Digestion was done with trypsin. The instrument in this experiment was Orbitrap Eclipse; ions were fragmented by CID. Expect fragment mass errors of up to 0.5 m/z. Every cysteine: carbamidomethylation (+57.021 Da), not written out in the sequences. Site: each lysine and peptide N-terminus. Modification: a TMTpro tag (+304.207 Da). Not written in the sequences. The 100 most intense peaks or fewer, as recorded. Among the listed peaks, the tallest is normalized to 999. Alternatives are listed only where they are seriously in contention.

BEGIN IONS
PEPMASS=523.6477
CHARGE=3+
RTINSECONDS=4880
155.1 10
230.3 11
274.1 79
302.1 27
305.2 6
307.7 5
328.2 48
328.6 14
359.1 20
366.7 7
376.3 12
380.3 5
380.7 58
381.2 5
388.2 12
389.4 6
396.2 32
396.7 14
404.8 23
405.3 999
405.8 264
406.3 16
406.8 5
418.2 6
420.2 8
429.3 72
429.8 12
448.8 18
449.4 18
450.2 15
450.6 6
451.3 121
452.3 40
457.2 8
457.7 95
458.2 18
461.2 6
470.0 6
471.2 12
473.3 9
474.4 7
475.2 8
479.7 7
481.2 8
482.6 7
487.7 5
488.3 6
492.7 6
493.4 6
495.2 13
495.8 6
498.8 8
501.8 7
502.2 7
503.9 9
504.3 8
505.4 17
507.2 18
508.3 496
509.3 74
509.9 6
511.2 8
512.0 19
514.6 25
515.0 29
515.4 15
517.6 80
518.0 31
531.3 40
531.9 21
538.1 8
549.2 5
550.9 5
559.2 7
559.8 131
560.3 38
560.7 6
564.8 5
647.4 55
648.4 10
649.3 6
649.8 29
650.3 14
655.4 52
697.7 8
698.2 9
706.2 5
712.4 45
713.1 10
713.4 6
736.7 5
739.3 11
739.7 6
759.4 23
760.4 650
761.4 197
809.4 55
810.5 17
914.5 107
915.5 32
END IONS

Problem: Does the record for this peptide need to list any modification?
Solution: No, there is none to report.

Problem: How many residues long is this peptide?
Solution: Its length is 9 residues.

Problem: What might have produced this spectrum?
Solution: LNDLPGFGK - secure, 99%

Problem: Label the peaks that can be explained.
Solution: 328.2 (y3++), 380.7 (b4++), 405.3 (y5++), 429.3 (b5++), 451.3 (y1), 452.3 (y1 isotope), 457.7 (b6++), 508.3 (y2), 509.3 (y2 isotope), 517.6 (parent-H2O+++), 531.3 (b7++), 559.8 (b8++), 647.4 (b3), 648.4 (b3 isotope), 655.4 (y3), 712.4 (y4), 760.4 (b4), 761.4 (b4 isotope), 809.4 (y5), 810.5 (y5 isotope), 914.5 (b6), 915.5 (b6 isotope)

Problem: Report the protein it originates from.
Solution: HhH-GPD domain-containing protein (KY5_3917c, A0A291QBV4), residues 121 to 129.